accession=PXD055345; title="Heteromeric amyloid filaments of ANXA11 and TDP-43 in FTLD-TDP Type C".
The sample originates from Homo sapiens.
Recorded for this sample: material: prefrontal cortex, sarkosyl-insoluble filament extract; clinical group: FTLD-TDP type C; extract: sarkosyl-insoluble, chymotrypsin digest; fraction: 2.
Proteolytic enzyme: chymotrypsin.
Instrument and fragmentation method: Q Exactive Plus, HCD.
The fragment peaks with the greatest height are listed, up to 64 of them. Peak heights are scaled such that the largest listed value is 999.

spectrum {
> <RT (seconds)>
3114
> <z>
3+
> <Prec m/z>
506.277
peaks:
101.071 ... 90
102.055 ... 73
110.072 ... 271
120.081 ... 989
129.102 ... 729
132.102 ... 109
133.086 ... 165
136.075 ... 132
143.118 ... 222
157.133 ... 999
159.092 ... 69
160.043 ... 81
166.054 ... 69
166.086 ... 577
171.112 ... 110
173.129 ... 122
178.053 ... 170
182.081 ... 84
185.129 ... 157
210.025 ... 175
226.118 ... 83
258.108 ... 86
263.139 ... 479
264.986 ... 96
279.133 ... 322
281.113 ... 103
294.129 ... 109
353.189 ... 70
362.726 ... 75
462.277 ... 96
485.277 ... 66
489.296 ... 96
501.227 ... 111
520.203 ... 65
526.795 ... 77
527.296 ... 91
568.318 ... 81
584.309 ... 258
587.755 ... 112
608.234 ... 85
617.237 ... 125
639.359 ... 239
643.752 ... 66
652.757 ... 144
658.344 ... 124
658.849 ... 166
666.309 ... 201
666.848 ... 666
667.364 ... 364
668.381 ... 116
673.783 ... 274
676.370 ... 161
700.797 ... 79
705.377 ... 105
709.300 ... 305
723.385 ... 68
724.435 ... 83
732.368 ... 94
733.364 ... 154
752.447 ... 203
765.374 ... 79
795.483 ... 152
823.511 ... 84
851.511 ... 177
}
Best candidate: AISRGPGLVKQEDF, probability 0.99
PTMs: none
Molecular formula: C67H109N19O21
Cleavages seen: 8 of 13
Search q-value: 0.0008
Protein match: YLP motif-containing protein 1 (YLPM1, P49750)
Species: Homo sapiens
Precursor neutral mass: 1515.809 Da
Assigned peaks: Q immonium = 101.071; E immonium = 102.055; F immonium = 120.081; internal-GL-CO = 143.118; a2 = 157.133; y1 = 166.086; internal-GL = 171.112; b2 = 185.129; internal-QE = 258.108; y2 = 281.113; b5 = 485.277; internal-KQED = 501.227; y4-H2O = 520.203; b7 = 639.359; y12-NH3++ = 658.344; y12-NH3++ isotope = 658.849; y5 = 666.309; y12++ = 666.848; b13-H2O++ = 667.364; b13++ = 676.370; y13++ = 723.385; b8 = 752.447; y6 = 765.374; a9 = 823.511; b9 = 851.511